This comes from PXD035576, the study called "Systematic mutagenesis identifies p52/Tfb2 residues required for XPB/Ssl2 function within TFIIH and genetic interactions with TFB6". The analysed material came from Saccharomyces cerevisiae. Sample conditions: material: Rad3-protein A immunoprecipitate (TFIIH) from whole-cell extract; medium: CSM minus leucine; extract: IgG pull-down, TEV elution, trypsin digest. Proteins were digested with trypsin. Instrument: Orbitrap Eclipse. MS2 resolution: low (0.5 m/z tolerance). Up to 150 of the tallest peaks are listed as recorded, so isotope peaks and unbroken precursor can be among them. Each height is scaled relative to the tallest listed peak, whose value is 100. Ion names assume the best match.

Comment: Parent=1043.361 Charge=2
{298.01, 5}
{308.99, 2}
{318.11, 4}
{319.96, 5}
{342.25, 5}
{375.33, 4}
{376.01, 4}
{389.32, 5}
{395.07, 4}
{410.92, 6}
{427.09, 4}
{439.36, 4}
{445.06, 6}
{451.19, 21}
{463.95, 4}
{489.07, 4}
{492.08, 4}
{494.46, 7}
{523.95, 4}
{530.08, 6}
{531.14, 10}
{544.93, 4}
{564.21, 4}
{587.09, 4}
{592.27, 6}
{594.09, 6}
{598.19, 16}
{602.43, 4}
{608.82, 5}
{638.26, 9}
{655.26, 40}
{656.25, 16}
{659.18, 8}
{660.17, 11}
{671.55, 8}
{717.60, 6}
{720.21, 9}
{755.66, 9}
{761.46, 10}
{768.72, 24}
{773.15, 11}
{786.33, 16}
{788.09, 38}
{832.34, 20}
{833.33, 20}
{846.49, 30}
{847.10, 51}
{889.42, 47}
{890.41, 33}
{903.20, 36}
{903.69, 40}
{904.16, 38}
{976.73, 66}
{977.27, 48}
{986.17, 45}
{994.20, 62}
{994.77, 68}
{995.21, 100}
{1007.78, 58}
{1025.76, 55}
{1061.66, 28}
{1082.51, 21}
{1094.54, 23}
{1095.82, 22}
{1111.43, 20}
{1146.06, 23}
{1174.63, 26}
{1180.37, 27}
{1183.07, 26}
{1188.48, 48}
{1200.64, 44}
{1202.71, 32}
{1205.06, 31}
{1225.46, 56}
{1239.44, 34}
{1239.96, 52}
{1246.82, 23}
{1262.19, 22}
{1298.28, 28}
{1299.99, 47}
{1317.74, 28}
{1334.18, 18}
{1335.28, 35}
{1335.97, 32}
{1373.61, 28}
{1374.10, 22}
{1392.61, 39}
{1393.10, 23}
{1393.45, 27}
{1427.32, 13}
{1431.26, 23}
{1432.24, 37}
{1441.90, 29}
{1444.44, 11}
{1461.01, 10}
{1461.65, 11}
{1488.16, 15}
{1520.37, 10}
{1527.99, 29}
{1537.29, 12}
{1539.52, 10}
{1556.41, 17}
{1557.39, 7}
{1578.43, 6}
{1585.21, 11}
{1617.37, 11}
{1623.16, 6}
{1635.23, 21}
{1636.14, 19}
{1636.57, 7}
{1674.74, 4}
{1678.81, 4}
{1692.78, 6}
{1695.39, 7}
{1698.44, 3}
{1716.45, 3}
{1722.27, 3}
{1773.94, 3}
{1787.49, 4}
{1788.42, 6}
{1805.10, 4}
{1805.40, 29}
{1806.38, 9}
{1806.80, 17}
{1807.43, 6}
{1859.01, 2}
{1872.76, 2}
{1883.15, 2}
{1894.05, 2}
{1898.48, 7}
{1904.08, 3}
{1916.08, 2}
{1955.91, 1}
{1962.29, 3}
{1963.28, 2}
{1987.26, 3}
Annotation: 451.19 (y4); 598.19 (y5 +F); 655.26 (y6 +G); 786.33 (y7 +M); 1298.28 (y11); 1427.32 (y12 +E); 1556.41 (y13 +E); 1698.44 (y15 +AA); 530.08 (b5); 659.18 (b6 +E); 788.09 (b7 +E); 1299.99 (b11); 1431.26 (b12 +M); 1488.16 (b13 +G); 1635.23 (b14 +F); 1805.40 (b16 +GL); 376.01 (y3-H2O); 1537.29 (b14-H3PO4); 1617.37 (b14-H2O); 1787.49 (b16-H2O); 994.77 (p-H3PO4^2); 656.25 (y6 iso1); 1557.39 (y13 iso1); 1636.14 (b14 iso1); 1806.38 (b16 iso1)
Suggested sequence: EEEAAEES(ph)DDDMGFGLFD
Estimated probability: 98%
Modified residues: phosphorylation on S8 | Elemental formula: C83H117N18O41PS | Monoisotopic mass: 2084.7082 Da | Matched intensity: 19% | Bond coverage: 9 of 17 | Order taken from the database: S8-D11, G15-L16, F17-D18